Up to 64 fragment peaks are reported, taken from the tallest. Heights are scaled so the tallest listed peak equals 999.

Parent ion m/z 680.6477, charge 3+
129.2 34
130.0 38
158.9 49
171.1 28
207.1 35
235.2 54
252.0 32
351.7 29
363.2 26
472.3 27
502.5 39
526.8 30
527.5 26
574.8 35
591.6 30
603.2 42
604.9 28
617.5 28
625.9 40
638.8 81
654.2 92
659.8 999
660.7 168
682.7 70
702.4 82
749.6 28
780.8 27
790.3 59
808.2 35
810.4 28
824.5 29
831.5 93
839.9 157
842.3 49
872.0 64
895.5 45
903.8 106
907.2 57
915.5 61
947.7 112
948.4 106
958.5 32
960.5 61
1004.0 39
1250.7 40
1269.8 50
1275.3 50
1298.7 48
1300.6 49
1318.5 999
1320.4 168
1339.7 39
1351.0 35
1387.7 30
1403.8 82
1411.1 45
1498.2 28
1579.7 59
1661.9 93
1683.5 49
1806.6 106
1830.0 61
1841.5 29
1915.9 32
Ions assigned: 502.5 -> y4+ | 702.4 -> y6+ +AE | 351.7 -> y6++ | 831.5 -> y7+ +E | 960.5 -> y8+ +E | 638.8 -> y10++ +EW | 839.9 -> y13++ +VM[Oxidation]R | 903.8 -> y14++ +Q | 235.2 -> b2+ +M[Oxidation]S | 363.2 -> b3+ +Q | 947.7 -> b15++ | 129.2 -> y1-H2O+ | 130.0 -> y1-NH3+ | 207.1 -> a2+ | 158.9 -> immonium W
Peptide call: M[Oxidation]SQVM[Oxidation]REWEEAERQAK
P(correct): 95%
Elemental formula: C83H134N26O30S2
Monoisotopic mass: 2038.9201 Da
Mass error: +0.6 ppm
Share of listed intensity explained: 18%
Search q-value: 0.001
Residues the ladder does not order: M1-S2, V4-R6, E7-W8, A11-E12, R13-A15

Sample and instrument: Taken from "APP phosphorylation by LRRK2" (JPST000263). organism=Homo sapiens. Enzyme: trypsin. The instrument in this experiment was Orbitrap Fusion. The fragment scans are low resolution (about ±0.5 m/z).